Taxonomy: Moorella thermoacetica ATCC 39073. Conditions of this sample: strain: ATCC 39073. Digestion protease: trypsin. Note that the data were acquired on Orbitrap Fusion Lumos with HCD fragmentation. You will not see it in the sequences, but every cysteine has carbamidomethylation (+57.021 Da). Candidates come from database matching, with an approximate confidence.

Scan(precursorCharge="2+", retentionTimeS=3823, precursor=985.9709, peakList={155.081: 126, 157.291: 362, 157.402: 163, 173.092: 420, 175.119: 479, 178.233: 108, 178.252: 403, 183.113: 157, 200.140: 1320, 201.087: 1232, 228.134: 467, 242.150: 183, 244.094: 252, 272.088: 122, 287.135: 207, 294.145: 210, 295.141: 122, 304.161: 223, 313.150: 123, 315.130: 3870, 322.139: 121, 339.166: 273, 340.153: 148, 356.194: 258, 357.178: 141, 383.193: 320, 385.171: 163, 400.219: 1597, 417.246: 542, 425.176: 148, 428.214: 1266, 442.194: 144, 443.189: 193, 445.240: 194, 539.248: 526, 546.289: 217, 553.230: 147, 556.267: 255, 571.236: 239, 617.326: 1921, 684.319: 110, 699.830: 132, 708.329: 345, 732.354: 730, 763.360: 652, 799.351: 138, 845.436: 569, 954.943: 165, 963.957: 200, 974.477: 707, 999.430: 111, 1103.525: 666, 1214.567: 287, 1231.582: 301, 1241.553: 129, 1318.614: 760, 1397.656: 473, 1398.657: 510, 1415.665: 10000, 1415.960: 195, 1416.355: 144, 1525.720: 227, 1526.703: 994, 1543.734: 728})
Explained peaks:
y12: 1415.67
b3: 315.13
y5: 617.33
y3-NH3: 400.22
int(NI-CO): 200.14
b4: 428.21
b2: 201.09
y13-NH3: 1526.70
y11: 1318.61
y6: 732.35
y13: 1543.73
y8: 974.48
y9: 1103.53
y13-H2O^2: 763.36
y7: 845.44
y3: 417.25
b5-NH3: 539.25
y12-H2O 13C: 1398.66
y1: 175.12
y12-H2O: 1397.66
int(NI): 228.13
a2: 173.09
y12^2: 708.33
y10: 1231.58
int(ENI-H2O): 339.17
int(NIQ): 356.19
b5: 556.27
int(EN): 244.09
int(PSQEE): 571.24
y13-H2O: 1525.72
y2: 304.16
y4: 546.29
a3: 287.14
int(IQ): 242.15
int(PSQE): 442.19
int(ENI): 357.18
int(QPS): 313.15
int(QPS-H2O): 295.14
int(PSQEEI): 684.32
Peptide call: AENIQPSQEEIDAEIER
ID confidence: 99%
Mass error: +2.2 ppm
Matched intensity: 88%
Cleavages seen: 15 of 16
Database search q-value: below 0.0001
Order not shown by the fragments: A1-E2